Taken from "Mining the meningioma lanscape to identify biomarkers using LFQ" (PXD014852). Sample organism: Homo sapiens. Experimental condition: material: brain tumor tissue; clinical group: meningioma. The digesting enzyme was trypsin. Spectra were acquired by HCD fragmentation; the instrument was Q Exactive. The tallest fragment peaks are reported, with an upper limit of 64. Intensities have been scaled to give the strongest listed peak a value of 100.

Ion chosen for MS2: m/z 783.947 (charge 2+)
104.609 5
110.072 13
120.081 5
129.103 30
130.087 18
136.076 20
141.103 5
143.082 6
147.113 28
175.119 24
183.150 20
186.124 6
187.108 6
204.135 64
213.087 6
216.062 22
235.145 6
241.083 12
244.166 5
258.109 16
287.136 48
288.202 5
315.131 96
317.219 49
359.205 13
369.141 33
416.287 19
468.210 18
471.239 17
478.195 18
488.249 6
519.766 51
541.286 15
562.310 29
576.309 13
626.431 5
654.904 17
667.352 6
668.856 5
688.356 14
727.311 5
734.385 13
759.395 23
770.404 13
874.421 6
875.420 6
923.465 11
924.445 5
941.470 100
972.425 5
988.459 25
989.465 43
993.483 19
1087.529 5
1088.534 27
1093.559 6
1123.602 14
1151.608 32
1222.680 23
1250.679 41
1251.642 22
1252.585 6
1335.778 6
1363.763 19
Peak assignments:
941.470,b8
204.135,y2
519.766,b9++
317.219,y3
1250.679,b11
1151.608,b10
129.103,y1-H2O
147.113,y1
1222.680,a11
416.287,y4
1363.763,b12
130.087,y1-NH3
654.904,y12++
471.239,b8++
770.404,b6
576.309,b10++
241.083,b2-H2O
923.465,b8-H2O
187.108,y2-NH3
186.124,y2-H2O
924.445,b8-NH3
626.431,y6
Top hit: EEIRLEGNPIVLGK
Match probability: 99%
Molecular formula: C69H119N19O22
Share of listed intensity explained: 46%
Cleavages seen: 8 of 13
Protein match: Mimecan (OGN, P20774)
Termini: one end was not made by the enzyme
Order not fixed by the main ion series: I3-E6, G7-N8